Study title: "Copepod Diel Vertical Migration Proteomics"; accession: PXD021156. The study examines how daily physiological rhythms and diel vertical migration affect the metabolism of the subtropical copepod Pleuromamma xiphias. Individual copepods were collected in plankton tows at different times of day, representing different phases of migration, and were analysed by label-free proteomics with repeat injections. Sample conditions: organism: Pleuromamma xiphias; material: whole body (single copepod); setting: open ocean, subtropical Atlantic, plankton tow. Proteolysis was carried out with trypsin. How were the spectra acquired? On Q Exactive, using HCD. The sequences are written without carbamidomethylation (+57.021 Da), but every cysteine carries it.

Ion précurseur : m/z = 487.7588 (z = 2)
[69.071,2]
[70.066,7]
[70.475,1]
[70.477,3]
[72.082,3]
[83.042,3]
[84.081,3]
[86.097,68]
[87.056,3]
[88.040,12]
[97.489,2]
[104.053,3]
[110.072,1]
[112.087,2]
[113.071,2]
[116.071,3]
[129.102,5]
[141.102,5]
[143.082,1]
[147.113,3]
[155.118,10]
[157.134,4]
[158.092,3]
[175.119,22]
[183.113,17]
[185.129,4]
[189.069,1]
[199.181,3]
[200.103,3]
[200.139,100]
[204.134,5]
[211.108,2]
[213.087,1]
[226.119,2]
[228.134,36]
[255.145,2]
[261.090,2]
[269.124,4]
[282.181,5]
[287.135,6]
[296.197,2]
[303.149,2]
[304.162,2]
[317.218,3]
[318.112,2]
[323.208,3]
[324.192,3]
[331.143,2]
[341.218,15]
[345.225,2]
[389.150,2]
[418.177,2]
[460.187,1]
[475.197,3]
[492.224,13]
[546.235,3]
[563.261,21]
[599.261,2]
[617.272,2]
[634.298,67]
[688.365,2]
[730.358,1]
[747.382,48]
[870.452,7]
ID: NLIAAGMER 99%
Precursor error: +1.6 ppm
Backbone bonds with an ion: 6 of 8
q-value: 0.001
Precursor neutral mass: 973.503 Da
Order not shown by the fragments: N1-L2, G6-M7
Assigned peaks:
86.097: immonium L/I
87.056: a1
104.053: immonium M
112.087: immonium R-17
143.082: int(AA)
157.134: int(IA-28)
158.092: y1-17
175.119: y1
185.129: int(IA)
189.069: int(GM)
200.103: int(AAG)
200.139: a2
211.108: b2-17
228.134: b2
261.090: int(ME)
287.135: y2-17
304.162: y2
318.112: int(GME)
323.208: b3-18
324.192: b3-17
331.143: int(AAGM)
341.218: b3
389.150: int(AGME)
418.177: y3-17
475.197: y4-17
492.224: y4
546.235: y5-17
563.261: y5
617.272: y6-17
634.298: y6
730.358: y7-17
747.382: y7